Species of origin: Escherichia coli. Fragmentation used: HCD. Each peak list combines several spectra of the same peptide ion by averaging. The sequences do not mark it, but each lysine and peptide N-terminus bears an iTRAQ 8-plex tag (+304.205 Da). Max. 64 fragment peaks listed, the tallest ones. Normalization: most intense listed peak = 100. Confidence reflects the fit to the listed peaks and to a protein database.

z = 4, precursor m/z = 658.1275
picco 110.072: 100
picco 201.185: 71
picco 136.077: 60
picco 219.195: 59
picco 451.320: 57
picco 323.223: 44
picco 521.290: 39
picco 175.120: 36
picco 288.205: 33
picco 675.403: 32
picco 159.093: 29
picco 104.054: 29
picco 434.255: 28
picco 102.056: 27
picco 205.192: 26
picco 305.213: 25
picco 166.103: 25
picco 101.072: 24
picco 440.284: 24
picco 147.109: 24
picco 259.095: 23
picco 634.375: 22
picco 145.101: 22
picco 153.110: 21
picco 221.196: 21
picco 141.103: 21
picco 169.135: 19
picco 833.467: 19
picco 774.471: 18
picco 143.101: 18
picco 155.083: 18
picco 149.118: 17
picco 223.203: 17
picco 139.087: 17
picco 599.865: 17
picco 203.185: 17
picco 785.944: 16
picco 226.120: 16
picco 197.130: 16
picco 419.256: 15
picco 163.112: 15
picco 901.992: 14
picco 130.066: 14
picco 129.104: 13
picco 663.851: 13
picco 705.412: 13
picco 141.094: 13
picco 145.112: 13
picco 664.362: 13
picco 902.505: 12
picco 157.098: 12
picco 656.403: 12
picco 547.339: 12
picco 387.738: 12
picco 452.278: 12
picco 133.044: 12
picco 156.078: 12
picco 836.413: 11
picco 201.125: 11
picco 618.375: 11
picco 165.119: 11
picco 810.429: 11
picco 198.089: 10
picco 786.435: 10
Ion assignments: 175.120 -> y1+ | 785.944 -> y11++ | 521.290 -> b2+ | 634.375 -> b3+ | 705.412 -> b4+ | 833.467 -> b5+ | 101.072 -> immonium Q | 110.072 -> immonium H | 305.213 -> intact tag | 786.435 -> y11++ M+1
Match: TDIAQLLGKDADNLLQHR 90%
Matched intensity: 21%
Species: Escherichia coli
Order not fixed by the main ion series: T1-D2, G8-H17